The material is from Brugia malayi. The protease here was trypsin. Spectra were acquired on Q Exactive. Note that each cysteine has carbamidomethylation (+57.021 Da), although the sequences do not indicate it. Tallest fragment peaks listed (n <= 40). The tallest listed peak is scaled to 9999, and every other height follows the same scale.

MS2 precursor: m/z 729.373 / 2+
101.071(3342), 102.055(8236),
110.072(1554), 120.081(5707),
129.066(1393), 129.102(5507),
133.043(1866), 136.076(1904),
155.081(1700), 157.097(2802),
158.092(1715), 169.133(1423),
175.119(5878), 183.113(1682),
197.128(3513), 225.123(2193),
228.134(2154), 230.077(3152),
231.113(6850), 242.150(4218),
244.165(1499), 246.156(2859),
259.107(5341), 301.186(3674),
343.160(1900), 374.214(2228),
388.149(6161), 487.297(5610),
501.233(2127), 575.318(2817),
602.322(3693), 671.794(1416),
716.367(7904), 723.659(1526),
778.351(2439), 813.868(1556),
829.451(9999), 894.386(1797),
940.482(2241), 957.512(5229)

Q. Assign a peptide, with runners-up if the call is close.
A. {"(-17.03)-QFELQLNDLQAR": "99%"}

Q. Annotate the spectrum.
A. Imm-Q 101.071; Imm-E 102.055; Imm-F 120.081; y(1)-NH3 158.092; y(1) 175.119; internal LN 228.134; internal ND 230.077; a(2) 231.113; internal LQ 242.150; y(2) 246.156; b(2) 259.107; internal LND 343.160; y(3) 374.214; b(3) 388.149; y(4) 487.297; b(4) 501.233; y(5) 602.322; y(6) 716.367; y(7) 829.451; y(8)-NH3 940.482; y(8) 957.512